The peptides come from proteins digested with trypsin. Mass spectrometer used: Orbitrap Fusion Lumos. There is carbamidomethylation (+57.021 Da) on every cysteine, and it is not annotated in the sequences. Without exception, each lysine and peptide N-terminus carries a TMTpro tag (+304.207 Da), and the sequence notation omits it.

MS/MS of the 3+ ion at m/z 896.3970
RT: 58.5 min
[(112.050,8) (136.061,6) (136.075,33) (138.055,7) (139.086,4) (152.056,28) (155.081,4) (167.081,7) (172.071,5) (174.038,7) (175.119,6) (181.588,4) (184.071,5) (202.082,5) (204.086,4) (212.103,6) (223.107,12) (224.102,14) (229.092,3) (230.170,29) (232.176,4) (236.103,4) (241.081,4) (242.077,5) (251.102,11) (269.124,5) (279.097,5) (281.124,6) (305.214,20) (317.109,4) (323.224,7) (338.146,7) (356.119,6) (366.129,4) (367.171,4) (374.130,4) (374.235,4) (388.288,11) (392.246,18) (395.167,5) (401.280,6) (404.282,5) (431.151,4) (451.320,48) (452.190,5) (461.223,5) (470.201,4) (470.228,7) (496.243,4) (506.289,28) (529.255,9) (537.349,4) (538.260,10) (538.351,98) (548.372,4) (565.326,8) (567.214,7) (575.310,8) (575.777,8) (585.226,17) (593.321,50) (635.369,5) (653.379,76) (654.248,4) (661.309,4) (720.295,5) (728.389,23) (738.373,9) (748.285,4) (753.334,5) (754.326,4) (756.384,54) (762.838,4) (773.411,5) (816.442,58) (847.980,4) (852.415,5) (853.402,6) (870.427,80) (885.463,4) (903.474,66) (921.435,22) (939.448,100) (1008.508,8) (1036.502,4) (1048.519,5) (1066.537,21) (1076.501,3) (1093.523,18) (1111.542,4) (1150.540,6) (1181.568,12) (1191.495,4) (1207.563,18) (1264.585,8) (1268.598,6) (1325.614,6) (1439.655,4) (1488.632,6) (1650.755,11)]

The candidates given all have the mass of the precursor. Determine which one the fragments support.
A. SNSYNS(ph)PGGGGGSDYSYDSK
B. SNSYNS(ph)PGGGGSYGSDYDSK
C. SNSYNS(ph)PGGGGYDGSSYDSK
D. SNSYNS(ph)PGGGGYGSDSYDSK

Which one? A, SNSYNS(ph)PGGGGGSDYSYDSK.

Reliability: 0.99
Ions assigned:
Imm-Y: 136.075
PG internal: 155.081
GGG internal: 172.071
NS-18 internal: 184.071
NS internal: 202.082
PGG internal: 212.103
SY-28 internal: 223.107
GGGG internal: 229.092
SY internal: 251.102
PGGG internal: 269.124
DY internal: 279.097
whole tag: 305.214
GGSD internal: 317.109
SDY internal: 366.129
b1: 392.246
y1: 451.320
b2: 506.289
y2: 538.351
a3: 565.326
b3-18: 575.310
b3: 593.321
y3-18: 635.369
y3: 653.379
a4: 728.389
b4-18: 738.373
b4: 756.384
y4: 816.442
b5-18: 852.415
b5-17: 853.402
b5: 870.427
y5-18: 885.463
y5: 903.474
b6-98: 939.448
b7-98: 1036.502
y6-18: 1048.519
y6: 1066.537
b8-98: 1093.523
b9-98: 1150.540
y7: 1181.568
b8: 1191.495
b10-98: 1207.563
b11-98: 1264.585
y8: 1268.598
y9: 1325.614
y11: 1439.655
y14: 1650.755